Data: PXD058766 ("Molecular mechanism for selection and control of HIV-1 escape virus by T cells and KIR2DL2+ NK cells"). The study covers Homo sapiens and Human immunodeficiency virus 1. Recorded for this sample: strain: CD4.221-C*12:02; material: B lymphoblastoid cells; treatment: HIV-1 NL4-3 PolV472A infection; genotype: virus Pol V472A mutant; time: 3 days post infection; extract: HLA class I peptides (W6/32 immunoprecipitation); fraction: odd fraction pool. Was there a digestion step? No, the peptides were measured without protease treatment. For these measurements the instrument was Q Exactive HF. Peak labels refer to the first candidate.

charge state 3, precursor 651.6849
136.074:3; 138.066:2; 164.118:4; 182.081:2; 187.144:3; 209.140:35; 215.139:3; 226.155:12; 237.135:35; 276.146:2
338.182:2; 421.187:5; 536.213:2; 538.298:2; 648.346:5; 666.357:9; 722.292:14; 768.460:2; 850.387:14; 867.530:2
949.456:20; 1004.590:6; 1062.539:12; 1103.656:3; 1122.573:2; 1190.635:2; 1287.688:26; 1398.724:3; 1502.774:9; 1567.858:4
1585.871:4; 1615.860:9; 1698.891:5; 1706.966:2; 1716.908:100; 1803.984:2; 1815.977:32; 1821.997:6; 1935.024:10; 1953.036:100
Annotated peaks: 421.187 -> y3 +RDM, 536.213 -> y4 +D, 722.292 -> y5 +W, 850.387 -> y6 +K, 949.456 -> y7 +V, 1062.539 -> y8 +I, 1190.635 -> y9 +K, 1287.688 -> y10 +P, 1502.774 -> y12 +SQ, 1615.860 -> y13 +L, 1716.908 -> y14 +T, 1815.977 -> y15 +V, 237.135 -> b2 +HV, 338.182 -> b3 +T, 538.298 -> b5 +LS, 666.357 -> b6 +Q, 1004.590 -> b9 +PKI, 1103.656 -> b10 +V, 1803.984 -> b15, 1398.724 -> y11-NH3, 1698.891 -> y14-H2O, 648.346 -> b6-H2O, 209.140 -> a2, 1953.036 -> parent, 187.144 -> int. TL-CO, 215.139 -> int. TL, 226.155 -> int. PK
Proposed sequence: HVTLSQPKIVKWDRDM (almost certain)
PTMs: none
Elemental formula: C87H141N25O24S
Calculated mass: 1952.0302 Da
Precursor mass error: +1.4 ppm
Bond coverage: 14 of 15
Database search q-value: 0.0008
Protein: Beta-2-microglobulin (B2M, P61769)
Location: 104-119
Neutral mass: 1952.033 Da